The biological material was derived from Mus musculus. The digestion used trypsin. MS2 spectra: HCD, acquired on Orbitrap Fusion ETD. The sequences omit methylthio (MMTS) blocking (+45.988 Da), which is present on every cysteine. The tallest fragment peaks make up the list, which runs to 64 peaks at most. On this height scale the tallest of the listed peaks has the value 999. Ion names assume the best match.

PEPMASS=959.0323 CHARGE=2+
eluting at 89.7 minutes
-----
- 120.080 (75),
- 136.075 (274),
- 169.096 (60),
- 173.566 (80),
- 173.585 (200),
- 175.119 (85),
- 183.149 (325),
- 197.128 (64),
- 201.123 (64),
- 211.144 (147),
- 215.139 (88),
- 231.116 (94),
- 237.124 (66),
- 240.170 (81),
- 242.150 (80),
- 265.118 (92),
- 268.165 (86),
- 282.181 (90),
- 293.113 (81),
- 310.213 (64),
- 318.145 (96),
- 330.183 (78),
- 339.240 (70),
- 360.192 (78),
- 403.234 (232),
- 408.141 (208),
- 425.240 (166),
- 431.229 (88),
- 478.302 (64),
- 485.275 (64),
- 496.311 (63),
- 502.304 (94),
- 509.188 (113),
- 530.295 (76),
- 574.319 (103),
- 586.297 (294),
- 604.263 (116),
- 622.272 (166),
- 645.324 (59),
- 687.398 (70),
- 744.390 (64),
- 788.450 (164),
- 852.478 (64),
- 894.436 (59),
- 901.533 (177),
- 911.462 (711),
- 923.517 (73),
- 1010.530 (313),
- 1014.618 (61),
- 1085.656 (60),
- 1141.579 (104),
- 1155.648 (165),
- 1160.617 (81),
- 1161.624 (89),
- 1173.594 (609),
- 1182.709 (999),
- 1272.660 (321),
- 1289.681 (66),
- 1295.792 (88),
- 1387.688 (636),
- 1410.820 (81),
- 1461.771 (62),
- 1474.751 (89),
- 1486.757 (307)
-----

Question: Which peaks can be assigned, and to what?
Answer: 1182.709 (y11); 136.075 (imm(Y)); 408.141 (internal-YED); 901.533 (y8); 622.272 (b5); 788.450 (y7); 604.263 (b5-H2O); 509.188 (internal-TYED); 574.319 (y5); 282.181 (internal-LPA); 1295.792 (y12); 215.139 (b2); 1410.820 (y13); 360.192 (b3-H2O); 687.398 (y6); 197.128 (b2-H2O); 496.311 (internal-PAIIT); 1014.618 (y9); 1085.656 (y10)

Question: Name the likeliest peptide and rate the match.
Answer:
#1 ITYEDLPAIITIQDAIK 99%
Likely also present: YGPIVDVYVPLDFYTR, 2+, precursor 958.99. Ions: 175.119 (y1); 318.145 (b3); 431.229 (b4); 530.295 (b5); 586.297 (y4); 645.324 (b6); 744.390 (b7); 911.462 (y7); 1010.530 (y8); 1173.594 (y9); 1272.660 (y10); 1387.688 (y11); 1486.757 (y12)